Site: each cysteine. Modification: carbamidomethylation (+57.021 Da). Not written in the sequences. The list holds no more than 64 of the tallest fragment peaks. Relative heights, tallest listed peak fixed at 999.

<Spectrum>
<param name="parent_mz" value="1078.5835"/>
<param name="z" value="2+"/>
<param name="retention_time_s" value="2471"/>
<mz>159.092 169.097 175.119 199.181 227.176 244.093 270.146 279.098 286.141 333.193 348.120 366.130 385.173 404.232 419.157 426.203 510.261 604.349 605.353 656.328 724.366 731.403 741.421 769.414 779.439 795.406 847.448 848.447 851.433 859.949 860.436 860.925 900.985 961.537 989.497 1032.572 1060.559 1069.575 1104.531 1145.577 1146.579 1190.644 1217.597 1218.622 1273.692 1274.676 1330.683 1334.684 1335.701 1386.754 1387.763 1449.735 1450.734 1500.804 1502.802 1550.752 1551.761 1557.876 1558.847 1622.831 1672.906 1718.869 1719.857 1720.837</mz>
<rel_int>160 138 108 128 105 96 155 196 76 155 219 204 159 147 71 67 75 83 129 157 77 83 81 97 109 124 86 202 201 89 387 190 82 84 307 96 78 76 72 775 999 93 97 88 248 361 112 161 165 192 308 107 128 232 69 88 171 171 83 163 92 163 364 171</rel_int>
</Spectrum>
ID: LSINEVGLLIDPMKDEELK
How sure: 90%
Modifications: none; Calculated mass: 2155.1446 Da; Precursor error: +3.6 ppm; Share of listed intensity explained: 8%; Bonds covered: 5 of 18; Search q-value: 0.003; Observed mass: 2155.152 Da; Residues whose order the peaks leave open: L1-V6, G7-L8, P12-K19
Ion assignments: y8 (989.497); precursor-H2O²⁺ (1069.575); y9 (1104.531); y10 (1217.597); y11 (1330.683); y13 (1500.804)
Likely interfering peptide: YDSAPATDGSGTALGWTVAWK [z=2] - b2 (279.098); y2 (333.193); b3 (366.130); y3 (404.232); y5 (604.349); y7 (847.448)

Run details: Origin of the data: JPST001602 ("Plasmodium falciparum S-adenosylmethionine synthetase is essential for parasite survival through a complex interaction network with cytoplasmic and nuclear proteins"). Sample conditions: organism: Plasmodium falciparum; strain: NF54; extract: streptavidin pull-down of biotinylated proteins; method: nanoLC-MS/MS Orbitrap Exploris 480 DDA positive mode. The protein sample was treated with trypsin for digestion. The method of fragmentation was HCD.